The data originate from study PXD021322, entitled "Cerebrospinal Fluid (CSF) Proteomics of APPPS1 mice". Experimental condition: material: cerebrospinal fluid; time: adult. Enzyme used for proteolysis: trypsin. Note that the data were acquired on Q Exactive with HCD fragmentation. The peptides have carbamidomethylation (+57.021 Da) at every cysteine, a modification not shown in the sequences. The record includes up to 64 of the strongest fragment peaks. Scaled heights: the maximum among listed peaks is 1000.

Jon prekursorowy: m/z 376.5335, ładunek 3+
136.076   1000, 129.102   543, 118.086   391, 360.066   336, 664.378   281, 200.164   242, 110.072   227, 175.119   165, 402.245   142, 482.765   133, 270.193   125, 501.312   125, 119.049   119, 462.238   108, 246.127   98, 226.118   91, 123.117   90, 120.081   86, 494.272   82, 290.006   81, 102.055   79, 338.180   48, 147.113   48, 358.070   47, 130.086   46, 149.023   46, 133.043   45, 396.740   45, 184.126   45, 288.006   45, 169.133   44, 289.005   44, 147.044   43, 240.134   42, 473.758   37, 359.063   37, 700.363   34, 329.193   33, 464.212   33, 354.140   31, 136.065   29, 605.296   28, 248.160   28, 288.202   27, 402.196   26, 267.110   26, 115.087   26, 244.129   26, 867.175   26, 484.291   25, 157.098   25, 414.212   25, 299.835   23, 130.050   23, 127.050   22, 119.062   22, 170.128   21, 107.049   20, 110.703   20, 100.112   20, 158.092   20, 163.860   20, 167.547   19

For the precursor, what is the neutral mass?
1126.579 Da, the result of (m/z minus 1.00728) times 3.

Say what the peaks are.
175.119 (y1); 288.202 (y2); 402.245 (y3); 501.312 (y4); 664.378 (y5); 396.740 (y6^2); 482.765 (y8^2); 464.212 (b4); 158.092 (y1-NH3); 270.193 (y2-H2O); 484.291 (y4-NH3); 473.758 (y8-H2O^2); 136.076 (Y immonium)

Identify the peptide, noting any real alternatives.
YGDKYVNLR
Match confidence: near certain
Close rivals: nothing close